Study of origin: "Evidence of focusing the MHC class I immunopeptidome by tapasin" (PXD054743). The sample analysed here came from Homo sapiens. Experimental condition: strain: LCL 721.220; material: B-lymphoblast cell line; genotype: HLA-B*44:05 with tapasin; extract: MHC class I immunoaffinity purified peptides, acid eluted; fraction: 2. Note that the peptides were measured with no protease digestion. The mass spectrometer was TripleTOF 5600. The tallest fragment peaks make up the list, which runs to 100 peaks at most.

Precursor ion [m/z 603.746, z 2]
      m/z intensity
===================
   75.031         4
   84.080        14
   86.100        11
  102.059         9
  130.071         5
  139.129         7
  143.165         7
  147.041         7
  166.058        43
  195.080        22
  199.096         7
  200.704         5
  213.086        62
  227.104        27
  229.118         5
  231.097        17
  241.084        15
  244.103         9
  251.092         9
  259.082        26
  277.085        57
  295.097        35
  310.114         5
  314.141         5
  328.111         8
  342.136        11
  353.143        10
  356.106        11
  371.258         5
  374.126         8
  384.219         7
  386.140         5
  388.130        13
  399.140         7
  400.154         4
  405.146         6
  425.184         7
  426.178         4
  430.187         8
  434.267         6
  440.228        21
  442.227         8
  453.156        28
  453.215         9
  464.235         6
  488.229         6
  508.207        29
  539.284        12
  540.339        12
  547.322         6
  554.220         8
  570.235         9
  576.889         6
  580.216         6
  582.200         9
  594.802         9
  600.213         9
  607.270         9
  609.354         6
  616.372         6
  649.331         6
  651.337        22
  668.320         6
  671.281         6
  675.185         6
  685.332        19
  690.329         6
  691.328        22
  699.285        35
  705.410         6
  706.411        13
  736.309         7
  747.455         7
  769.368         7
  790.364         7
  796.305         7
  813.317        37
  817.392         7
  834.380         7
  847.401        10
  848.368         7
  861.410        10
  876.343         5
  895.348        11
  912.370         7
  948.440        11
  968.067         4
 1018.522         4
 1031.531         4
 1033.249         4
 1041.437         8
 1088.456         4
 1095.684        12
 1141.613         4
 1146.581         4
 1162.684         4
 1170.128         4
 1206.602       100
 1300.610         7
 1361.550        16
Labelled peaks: 295.097 y2 +EM(+15.99), 508.207 y4 +NV, 607.270 y5 +V, 736.309 y6 +E, 374.126 b3 +EED, 600.213 b5 +PE, 699.285 b6 +V, 813.317 b7 +N, 1041.437 b9 +VE, 277.085 y2-H2O, 769.368 y7-CH4SO, 241.084 b2-H2O, 356.106 b3-H2O, 453.156 b4-H2O, 582.200 b5-H2O, 796.305 b7-NH3, 231.097 a2, 442.227 int(EVNV), 539.284 int(PEVNV), 668.320 int(PEVNVE)
Putative peptide: EEDPEVNVEM(+15.99) 0.99
PTMs: oxidation on M10
Elemental formula: C48H75N11O23S
Bond coverage: 7 of 9
From protein: WD repeat-containing protein 3 (WDR3, Q9UNX4)
Protein positions: 338-347
Protein's organism: Homo sapiens
Neutral mass: 1205.477 Da
Stretches of unproven order: E1-D3